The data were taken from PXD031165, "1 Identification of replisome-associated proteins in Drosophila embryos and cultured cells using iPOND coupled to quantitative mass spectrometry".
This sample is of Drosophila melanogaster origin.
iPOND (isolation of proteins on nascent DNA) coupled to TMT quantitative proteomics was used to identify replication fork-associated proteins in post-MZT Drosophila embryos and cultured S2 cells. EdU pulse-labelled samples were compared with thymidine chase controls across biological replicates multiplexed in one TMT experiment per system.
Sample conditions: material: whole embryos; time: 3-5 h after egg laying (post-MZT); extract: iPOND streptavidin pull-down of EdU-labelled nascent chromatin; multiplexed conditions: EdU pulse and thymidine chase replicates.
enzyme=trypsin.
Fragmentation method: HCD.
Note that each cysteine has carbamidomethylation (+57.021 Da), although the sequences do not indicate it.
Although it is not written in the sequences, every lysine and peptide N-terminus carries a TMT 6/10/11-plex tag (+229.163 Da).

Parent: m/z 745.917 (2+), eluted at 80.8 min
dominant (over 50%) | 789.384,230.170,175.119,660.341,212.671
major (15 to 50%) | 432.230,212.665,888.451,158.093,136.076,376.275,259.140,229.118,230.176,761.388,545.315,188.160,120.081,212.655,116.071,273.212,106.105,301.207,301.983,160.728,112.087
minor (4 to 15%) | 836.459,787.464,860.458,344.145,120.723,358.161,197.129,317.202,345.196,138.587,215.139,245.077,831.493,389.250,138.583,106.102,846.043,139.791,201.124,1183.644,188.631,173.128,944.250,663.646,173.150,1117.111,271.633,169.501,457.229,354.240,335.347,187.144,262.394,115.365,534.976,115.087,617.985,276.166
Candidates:
1. SDLDEVITLTR, almost certain, 99%
Modifications: only the fixed ones
Chemical formula: C61[13C]4H112N15[15N]O23
Bonds covered: 9 of 10
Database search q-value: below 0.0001
Order not fixed by the main ion series: I7-T8
Peak assignments: imm. R-NH3 112.09 | y1-NH3+ 158.09 | y1+ 175.12 | whole tag 230.17 | y2-NH3+ 259.14 | y2+ 276.17 | b1+ 317.20 | internal DLD 344.15 | internal LDE 358.16 | y3+ 389.25 | b2+ 432.23 | internal LDEV 457.23 | b3+ 545.32 | b4+ 660.34 | a5+ 761.39 | b5+ 789.38 | y7+ 831.49 | a6+ 860.46 | b6+ 888.45